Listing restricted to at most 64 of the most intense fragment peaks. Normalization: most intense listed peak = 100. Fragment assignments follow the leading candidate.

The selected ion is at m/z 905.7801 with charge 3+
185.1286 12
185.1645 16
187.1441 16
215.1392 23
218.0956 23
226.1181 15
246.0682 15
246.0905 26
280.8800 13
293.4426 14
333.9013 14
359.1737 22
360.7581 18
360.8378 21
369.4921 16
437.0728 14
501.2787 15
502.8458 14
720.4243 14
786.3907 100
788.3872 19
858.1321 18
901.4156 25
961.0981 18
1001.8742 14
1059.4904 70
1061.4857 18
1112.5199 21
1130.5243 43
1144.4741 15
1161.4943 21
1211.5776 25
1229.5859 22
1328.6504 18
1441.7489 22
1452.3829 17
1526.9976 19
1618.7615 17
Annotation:
- y4, 501.2787
- y7, 786.3907
- y8, 901.4156
- y10, 1059.4904
- y11, 1130.5243
- y12, 1229.5859
- y13, 1328.6504
- y14, 1441.7489
- b2, 246.0905
- b3, 359.1737
- b12, 1161.4943
- y11-H2O, 1112.5199
- y12-H2O, 1211.5776
- b12-NH3, 1144.4741
- a2, 218.0956
- int AI, 185.1286
- int IT-CO, 187.1441
- int IT, 215.1392
- int PQ, 226.1181
Candidate peptides: {"NMITGAAQMDGAILVVAGTDGPMPQTR": "probable, 90%"}
Modified residues: none; Calculated mass: 2714.3190 Da; Mass error: -0.2 ppm; Matched intensity: 63%; Cleavages seen: 11 of 26; From protein: Elongation factor Tu (tuf, Q8KAH0); Position in protein: 91-117; Precursor neutral mass: 2714.318 Da

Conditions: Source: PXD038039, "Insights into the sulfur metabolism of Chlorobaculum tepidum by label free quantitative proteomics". Sampled organism(s): Chlorobaculum tepidum TLS. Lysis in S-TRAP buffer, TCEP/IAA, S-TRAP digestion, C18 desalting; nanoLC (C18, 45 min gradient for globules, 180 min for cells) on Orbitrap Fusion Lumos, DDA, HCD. The sample: material: whole cell lysate; time: 20 hours post incubation. The peptides result from digestion with trypsin. Fragmentation was carried out by HCD.